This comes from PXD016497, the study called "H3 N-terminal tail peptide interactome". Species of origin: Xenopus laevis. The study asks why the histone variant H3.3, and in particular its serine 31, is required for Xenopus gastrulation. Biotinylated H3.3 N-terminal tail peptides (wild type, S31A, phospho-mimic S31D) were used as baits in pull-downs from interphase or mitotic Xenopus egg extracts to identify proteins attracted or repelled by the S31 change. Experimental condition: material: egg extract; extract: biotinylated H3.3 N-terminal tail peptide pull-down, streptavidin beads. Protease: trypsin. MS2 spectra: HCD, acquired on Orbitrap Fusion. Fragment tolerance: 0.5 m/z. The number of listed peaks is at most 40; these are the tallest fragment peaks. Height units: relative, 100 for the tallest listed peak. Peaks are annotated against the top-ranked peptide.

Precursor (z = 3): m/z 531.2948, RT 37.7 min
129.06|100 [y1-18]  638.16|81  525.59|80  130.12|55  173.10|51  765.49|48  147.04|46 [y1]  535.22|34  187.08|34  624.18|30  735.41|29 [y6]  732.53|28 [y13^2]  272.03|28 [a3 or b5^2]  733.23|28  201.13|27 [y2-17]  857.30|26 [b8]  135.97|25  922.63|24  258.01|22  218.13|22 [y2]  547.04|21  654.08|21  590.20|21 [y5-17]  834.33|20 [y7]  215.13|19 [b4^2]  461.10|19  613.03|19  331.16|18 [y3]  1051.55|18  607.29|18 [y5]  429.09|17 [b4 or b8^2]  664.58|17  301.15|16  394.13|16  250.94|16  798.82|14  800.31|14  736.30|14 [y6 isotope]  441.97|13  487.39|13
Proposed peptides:
#1 KGNEIESVKEFLAK (prob. 99%)
Theoretical neutral mass: 1590.8617 Da | Matched intensity: 37% | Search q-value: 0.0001 | Precursor neutral mass: 1590.863 Da